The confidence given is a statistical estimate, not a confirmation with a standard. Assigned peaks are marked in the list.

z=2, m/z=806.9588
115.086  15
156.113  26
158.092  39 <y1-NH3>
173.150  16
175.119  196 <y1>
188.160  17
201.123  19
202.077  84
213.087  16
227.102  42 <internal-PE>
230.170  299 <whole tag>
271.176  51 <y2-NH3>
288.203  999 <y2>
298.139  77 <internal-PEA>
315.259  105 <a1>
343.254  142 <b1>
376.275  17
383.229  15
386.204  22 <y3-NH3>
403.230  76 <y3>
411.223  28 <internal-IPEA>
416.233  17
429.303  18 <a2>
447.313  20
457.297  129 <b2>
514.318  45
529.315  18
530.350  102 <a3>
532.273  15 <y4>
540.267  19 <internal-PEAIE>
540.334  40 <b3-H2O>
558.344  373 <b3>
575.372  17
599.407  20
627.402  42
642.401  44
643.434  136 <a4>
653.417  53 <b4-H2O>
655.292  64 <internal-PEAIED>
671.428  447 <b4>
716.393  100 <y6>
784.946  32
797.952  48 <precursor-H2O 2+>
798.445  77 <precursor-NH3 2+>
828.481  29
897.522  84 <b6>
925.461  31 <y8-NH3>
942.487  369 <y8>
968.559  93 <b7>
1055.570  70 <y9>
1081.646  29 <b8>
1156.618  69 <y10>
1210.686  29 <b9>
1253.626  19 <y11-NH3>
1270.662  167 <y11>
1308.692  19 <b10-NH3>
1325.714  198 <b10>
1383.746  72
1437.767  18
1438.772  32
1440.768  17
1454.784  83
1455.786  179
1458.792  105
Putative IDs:
  [TMT6plex]-LNTIPEAIEDLR | firm
PTMs: a TMT 6/10/11-plex tag on the N-terminus; Explained intensity: 83%; Bond coverage: 10 of 11; Source protein: 3,4-dihydroxy-2-butanone 4-phosphate synthase (ribB, A0A1Z3W4F4); Location: 6-17; Measured neutral mass: 1611.903 Da; Order not shown by the fragments: P5-E6

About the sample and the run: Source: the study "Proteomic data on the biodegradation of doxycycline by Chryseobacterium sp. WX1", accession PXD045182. The biological source of the sample is Chryseobacterium sp. P567. Recorded for this sample: strain: WX1; material: cells; time: 24 h; medium: doxycycline degradation medium. The sample was digested using trypsin. The mass spectrometer used was Orbitrap Exploris 480, with HCD as the fragmentation method.